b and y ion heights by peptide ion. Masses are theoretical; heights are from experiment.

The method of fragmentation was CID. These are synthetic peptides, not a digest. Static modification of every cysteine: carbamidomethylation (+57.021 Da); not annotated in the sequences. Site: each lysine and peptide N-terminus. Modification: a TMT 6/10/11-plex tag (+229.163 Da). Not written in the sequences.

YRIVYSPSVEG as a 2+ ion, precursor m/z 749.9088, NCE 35
[304.150,10] y3
[393.234,10] b1
[462.779,30] b5 2+
[488.235,90] y5
[506.295,60] b6 2+
[549.335,30] b2
[554.821,10] b7 2+
[575.267,20] y6
[598.337,380] b8 2+
[647.871,450] b9 2+
[662.419,80] b3
[712.393,1000] b10 2+
[738.330,10] y7
[761.487,30] b4
[924.550,100] b5
[1011.582,130] b6
[1195.667,70] b8
[1294.736,40] b9

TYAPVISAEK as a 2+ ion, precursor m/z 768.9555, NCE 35
[331.218,110] b1
[376.276,160] y1
[486.800,20] y7 2+
[494.281,340] b2
[505.318,90] y2
[565.318,670] b3
[576.355,90] y3
[662.371,40] b4
[663.387,280] y4
[761.440,110] b5
[776.472,90] y5
[874.524,150] b6
[875.540,70] y6
[961.556,70] b7
[972.593,1000] y7
[1032.593,40] b8
[1043.630,220] y8
[1161.635,130] b9
[1206.693,160] y9

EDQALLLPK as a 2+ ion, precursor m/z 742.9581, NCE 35
[359.213,60] b1
[376.276,150] y1
[473.328,1000] y2
[474.240,520] b2
[586.413,240] y3
[602.298,100] b3
[673.335,190] b4
[699.497,170] y4
[786.419,310] b5
[812.581,90] y5
[883.618,70] y6
[899.504,560] b6
[1011.676,200] y7
[1012.588,630] b7
[1109.640,10] b8
[1126.703,50] y8

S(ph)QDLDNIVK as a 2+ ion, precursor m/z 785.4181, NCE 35
[376.276,640] y1
[397.169,120] b1
[475.344,250] y2
[523.308,40] y7 2+
[525.227,30] b2
[587.337,60] y8 2+
[588.428,110] y3
[640.254,520] b3
[702.471,1000] y4
[753.338,810] b4
[817.498,200] y5
[868.365,600] b5
[930.582,660] y6
[982.408,100] b6
[1045.609,130] y7
[1095.492,150] b7
[1173.668,140] y8
[1194.561,230] b8

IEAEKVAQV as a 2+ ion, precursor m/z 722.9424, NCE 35
[317.182,30] y3
[343.254,50] b1
[472.297,90] b2
[515.321,170] b5 2+
[543.334,90] b3
[564.855,300] b6 2+
[600.374,430] b7 2+
[664.403,1000] b8 2+
[672.377,100] b4
[773.508,70] y5
[902.551,90] y6
[973.588,90] y7
[1029.635,10] b5
[1102.631,70] y8
[1128.703,40] b6
[1199.740,30] b7